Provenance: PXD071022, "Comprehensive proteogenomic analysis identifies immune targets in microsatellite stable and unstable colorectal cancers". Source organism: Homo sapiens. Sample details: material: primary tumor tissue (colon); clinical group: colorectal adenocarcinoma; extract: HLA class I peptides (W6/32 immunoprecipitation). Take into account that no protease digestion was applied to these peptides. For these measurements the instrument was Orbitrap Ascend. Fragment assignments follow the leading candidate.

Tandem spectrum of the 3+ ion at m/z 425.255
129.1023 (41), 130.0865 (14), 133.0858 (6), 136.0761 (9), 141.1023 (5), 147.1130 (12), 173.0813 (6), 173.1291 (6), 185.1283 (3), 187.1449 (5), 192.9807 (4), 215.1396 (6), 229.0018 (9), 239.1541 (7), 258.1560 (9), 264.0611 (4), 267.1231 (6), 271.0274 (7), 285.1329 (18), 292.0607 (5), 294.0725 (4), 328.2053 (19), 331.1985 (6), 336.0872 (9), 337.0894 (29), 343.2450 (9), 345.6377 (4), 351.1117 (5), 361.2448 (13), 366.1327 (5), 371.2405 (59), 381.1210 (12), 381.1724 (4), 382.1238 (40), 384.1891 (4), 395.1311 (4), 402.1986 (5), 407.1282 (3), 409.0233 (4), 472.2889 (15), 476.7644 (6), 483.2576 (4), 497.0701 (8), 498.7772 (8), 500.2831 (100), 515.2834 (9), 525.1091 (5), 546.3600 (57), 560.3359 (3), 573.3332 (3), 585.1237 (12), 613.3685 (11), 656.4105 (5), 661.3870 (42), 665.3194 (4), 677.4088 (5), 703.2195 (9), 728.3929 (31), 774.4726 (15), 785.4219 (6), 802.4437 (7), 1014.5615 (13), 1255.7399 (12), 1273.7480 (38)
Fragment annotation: y1-H2O (129.1023), y1-NH3 (130.0865), y1 (147.1130), internal TI-CO (187.1449), internal TI (215.1396), b2 (258.1560), y6++ (331.1985), a3 (343.2450), y3 (361.2448), b3 (371.2405), internal DGKT (402.1986), a4 (472.2889), b4-NH3 (483.2576), b9-H2O++ (498.7772), b4 (500.2831), y5 (546.3600), b5 (613.3685), y6 (661.3870), b6 (728.3929), y7 (774.4726), b7 (785.4219), b9 (1014.5615), p (1273.7480)
Top candidate: RTIELDGKTIK, probability 99%
Modifications: none | Formula: C55H100N16O18 | Matched intensity: 61% | Bonds covered: 9 of 10 | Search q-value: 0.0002 | Measured neutral mass: 1272.743 Da | Stretches of unproven order: R1-T2